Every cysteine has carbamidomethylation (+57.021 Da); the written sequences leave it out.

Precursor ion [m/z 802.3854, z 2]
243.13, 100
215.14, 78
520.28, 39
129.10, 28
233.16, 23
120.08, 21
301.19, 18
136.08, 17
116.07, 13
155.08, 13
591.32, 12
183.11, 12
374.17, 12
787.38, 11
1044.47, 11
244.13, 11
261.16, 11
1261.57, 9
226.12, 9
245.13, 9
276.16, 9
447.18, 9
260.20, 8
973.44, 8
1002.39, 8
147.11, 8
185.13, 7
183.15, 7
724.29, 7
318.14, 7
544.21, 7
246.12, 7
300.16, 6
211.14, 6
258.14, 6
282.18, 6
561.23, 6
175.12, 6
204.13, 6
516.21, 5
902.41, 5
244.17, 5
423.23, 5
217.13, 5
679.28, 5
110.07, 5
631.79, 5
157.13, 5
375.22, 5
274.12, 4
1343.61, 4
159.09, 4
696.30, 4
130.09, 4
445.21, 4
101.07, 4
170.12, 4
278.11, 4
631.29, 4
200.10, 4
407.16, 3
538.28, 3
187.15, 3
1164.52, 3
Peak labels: y1 +R 175.12, y6 787.38, y7 +D 902.41, y8 +A 973.44, y9 +A 1044.47, y12 +ADI 1343.61, b2 +FI 261.16, y2-NH3 245.13, a2 233.16, immonium Q 101.07, immonium F 120.08, immonium Y 136.08
Suggested sequence: FIADIAADAYQYSR 0.80

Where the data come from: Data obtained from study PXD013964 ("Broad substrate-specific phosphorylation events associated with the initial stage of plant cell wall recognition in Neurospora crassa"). Organism of origin: Neurospora crassa. Experimental condition: strain: FGSC 2489; genotype: wild type; medium: Vogel's salts, pre-grown on 2% sucrose; treatment: cellobiose; dose: 0.5%; time: 2 minute. Cleavage enzyme: trypsin. Mass spectrometer: Q Exactive.